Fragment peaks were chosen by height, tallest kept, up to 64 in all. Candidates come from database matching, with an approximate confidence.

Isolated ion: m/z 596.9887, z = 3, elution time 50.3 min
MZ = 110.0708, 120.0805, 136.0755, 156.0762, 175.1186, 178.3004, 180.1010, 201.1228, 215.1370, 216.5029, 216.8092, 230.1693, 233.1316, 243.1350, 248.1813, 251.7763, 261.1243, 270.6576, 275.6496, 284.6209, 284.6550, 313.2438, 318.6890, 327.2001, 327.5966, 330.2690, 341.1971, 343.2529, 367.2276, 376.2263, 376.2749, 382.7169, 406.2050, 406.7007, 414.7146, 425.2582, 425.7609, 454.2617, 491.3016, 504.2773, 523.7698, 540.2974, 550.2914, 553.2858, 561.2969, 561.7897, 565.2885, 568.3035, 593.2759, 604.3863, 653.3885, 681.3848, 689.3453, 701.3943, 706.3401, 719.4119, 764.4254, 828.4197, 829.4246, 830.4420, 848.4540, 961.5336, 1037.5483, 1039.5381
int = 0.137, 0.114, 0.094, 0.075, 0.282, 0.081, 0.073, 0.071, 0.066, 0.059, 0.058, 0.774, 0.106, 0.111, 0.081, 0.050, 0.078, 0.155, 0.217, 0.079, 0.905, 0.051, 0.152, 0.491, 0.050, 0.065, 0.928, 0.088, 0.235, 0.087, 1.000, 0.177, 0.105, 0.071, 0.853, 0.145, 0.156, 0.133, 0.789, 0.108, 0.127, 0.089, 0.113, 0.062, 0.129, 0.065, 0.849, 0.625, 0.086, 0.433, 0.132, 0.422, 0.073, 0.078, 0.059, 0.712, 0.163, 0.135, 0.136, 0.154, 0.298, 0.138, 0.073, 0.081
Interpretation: [TMT6plex]-HSNLM[Oxidation]LEDLDK[TMT6plex] - high
Modified residues: a TMT 6/10/11-plex tag on the N-terminus, oxidation on M5 and a TMT 6/10/11-plex tag on K11
Precursor mass error: -2.8 ppm
Neutral mass: 1787.944 Da
Matched peaks: 376.27 = y1, 341.20 = b4++, 284.66 = b3++, 414.71 = b5++, 491.30 = y2, 230.17 = whole tag, 719.41 = y4, 568.30 = b3, 604.39 = y3, 681.38 = b4, 848.45 = y5, 367.23 = b1, 275.65 = b3-H2O++, 764.43 = b5-CH4SO, 830.44 = y5-H2O, 961.53 = y6, 110.07 = imm. H, 829.42 = b5 isotope, 828.42 = b5, 454.26 = b2, 653.39 = a4, 550.29 = b3-H2O, 243.14 = internal LE, 233.13 = internal LM[Oxidation]-CO, 406.21 = b5-NH3++, 261.12 = internal LM[Oxidation], 215.14 = internal LE-CO

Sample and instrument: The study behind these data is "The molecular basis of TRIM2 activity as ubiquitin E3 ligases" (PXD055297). The study's record names Homo sapiens and Mus musculus. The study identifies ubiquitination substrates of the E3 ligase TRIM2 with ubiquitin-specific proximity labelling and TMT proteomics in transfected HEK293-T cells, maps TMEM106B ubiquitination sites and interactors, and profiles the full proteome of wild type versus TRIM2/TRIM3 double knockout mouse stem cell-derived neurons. The sample: method: TMT isobaric labelling, high pH reversed-phase fractionation, nanoLC-MS/MS DDA; fraction: fraction 10. Proteins were proteolysed with trypsin. The method of fragmentation was HCD.